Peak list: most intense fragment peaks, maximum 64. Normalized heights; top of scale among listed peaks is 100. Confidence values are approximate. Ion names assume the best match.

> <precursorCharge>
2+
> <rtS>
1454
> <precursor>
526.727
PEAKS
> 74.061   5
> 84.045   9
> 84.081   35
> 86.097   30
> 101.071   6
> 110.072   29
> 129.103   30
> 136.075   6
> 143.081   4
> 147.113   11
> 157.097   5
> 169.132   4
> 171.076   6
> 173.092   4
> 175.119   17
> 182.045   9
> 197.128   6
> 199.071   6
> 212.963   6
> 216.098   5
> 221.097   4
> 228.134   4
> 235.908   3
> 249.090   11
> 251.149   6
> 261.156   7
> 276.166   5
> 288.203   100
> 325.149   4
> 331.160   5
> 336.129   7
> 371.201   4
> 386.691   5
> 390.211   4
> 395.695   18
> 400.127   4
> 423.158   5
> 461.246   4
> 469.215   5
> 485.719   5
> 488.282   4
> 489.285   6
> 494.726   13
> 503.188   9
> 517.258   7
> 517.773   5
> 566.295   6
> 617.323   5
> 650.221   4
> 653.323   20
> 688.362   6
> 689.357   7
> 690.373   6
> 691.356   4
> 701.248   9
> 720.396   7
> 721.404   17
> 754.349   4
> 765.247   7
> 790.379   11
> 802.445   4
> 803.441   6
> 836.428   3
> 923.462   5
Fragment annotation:
| m/z | ion |
|---|---|
| 175.119 | y(1) +R |
| 288.203 | y(2) +I |
| 566.295 | y(4) +YD |
| 653.323 | y(5) +S |
| 790.379 | y(6) +H |
| 395.695 | y(6)++ |
| 469.215 | y(7)++ +M(ox) |
| 400.127 | b(3) +DM(ox)H |
| 650.221 | b(5) +SY |
| 765.247 | b(6) +D |
| 386.691 | y(6)-H2O++ |
| 199.071 | b(2)-CH4SO |
| 336.129 | b(3)-CH4SO |
| 423.158 | b(4)-CH4SO |
| 701.248 | b(6)-CH4SO |
| 494.726 | prec-CH4SO++ |
| 503.188 | internal-HSYD |
| 86.097 | immonium L/I |
| 110.072 | immonium H |
| 136.075 | immonium Y |
Sequence: DM(ox)HSYDIR
Reliability: 0.99
Theoretical neutral mass: 1051.4393 Da
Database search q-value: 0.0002
From protein: Sarcosine dehydrogenase (SARDH, E1BB28)
Observed mass: 1051.439 Da
Residues the ladder does not order: none

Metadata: Biological source: Bos taurus. Conditions of this sample: strain: German Holstein; material: kidney cortex and medulla; medium: total mixed ration, 15% crude protein. Protein digestion was performed with trypsin. Spectra from Q Exactive HF.